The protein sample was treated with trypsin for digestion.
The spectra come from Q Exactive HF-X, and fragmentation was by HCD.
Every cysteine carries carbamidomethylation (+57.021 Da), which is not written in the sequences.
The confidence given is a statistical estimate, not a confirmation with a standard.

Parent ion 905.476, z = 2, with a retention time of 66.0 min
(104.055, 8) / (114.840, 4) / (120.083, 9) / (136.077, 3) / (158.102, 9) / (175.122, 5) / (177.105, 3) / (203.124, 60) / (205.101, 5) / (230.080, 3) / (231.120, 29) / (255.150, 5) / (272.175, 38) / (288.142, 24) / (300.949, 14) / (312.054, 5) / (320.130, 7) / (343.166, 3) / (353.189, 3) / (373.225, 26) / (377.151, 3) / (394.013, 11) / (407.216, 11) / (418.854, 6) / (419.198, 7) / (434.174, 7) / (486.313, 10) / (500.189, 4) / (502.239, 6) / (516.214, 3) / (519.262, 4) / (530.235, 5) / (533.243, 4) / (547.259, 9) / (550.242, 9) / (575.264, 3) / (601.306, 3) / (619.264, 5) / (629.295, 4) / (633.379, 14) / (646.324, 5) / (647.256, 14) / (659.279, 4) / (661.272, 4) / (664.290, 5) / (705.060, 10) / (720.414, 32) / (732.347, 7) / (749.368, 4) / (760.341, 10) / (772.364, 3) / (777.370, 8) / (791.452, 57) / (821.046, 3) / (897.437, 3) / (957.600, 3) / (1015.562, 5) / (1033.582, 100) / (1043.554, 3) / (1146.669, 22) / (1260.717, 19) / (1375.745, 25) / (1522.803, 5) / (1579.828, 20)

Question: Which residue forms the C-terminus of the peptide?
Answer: Arginine (R)

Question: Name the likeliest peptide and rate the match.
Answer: {"MVGFDNIEIASFLTPR": "confident"}

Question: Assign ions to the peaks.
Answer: immonium M (104.055) | immonium F (120.083) | y1 (175.122) | GF-CO internal (177.105) | a2 (203.124) | GF internal (205.101) | DN internal (230.080) | b2 (231.120) | y2-NH3 (255.150) | y2 (272.175) | b3 (288.142) | GFD internal (320.130) | DNI internal (343.166) | y3 (373.225) | FDN internal (377.151) | VGFD internal (419.198) | GFDN internal (434.174) | y4 (486.313) | b5 (550.242) | y5 (633.379) | b6-NH3 (647.256) | b6 (664.290) | y6 (720.414) | b7-NH3 (760.341) | b7 (777.370) | y7 (791.452) | y9-H2O (1015.562) | y9 (1033.582) | y10 (1146.669) | y11 (1260.717) | y12 (1375.745) | y13 (1522.803) | y14 (1579.828)

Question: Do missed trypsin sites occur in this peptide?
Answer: Zero missed sites.